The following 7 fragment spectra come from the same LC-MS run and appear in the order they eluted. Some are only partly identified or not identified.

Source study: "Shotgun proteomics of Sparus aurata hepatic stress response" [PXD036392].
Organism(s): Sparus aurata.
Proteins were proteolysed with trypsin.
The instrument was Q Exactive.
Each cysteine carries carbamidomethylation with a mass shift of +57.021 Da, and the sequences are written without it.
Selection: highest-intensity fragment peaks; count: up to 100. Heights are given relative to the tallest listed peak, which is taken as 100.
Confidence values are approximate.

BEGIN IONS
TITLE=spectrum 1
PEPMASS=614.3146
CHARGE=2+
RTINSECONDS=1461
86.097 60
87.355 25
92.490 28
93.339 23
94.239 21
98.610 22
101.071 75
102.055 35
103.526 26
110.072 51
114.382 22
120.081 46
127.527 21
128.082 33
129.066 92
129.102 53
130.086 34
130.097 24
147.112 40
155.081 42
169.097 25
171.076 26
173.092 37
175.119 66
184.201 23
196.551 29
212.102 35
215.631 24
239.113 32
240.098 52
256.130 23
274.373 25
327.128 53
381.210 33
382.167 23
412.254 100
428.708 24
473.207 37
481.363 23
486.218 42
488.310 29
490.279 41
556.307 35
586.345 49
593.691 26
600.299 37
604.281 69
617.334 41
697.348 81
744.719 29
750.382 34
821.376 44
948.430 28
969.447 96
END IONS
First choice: none found

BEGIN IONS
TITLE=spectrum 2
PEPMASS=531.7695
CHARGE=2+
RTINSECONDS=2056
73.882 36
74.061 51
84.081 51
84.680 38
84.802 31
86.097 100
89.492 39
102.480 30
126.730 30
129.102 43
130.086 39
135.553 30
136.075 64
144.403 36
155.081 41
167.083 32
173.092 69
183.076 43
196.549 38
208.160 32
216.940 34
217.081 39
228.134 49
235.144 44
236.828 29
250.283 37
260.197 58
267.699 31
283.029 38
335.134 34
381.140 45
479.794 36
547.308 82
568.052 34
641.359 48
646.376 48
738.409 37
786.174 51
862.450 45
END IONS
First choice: EATDVASEIK
Reliability: highly likely, 90%
Mods: none
Peak labels: 86.097 = immonium L/I, 547.308 = y(5), 173.092 = a(2), 260.197 = y(2), 84.081 = immonium K-17, 74.061 = immonium T, 646.376 = y(6), 862.450 = y(8), 129.102 = y(1)-18, 183.076 = b(2)-18, 130.086 = y(1)-17

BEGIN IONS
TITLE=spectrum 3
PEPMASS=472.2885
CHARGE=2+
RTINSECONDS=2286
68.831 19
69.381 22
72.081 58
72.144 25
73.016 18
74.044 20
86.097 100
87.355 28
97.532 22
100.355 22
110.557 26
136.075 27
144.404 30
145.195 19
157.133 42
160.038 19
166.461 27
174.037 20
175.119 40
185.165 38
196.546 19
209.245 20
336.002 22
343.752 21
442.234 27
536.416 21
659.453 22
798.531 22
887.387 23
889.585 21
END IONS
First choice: not identified

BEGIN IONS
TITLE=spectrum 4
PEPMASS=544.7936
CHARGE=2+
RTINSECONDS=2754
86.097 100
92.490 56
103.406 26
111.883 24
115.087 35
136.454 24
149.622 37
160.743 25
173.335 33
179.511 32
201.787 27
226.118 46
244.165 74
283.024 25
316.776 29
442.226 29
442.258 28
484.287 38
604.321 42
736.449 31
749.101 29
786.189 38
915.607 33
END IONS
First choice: none found

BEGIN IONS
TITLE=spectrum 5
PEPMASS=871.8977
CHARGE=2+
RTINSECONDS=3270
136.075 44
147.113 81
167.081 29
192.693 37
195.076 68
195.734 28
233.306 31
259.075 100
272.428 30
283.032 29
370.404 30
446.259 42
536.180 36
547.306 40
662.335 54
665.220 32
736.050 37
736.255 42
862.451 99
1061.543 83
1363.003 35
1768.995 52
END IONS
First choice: no reliable match

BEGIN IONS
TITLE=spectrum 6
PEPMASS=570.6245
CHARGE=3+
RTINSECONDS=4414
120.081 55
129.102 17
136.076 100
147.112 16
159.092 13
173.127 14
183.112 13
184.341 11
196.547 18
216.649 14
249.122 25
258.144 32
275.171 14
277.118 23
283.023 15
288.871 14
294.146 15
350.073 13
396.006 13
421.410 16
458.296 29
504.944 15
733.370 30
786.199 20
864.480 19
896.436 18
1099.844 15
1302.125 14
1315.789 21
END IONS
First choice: none found

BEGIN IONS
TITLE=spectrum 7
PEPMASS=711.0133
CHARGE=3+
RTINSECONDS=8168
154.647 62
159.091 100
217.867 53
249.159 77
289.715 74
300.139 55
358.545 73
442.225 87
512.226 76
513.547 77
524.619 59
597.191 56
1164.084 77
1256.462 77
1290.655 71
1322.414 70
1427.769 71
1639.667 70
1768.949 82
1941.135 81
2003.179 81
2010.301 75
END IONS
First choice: no reliable match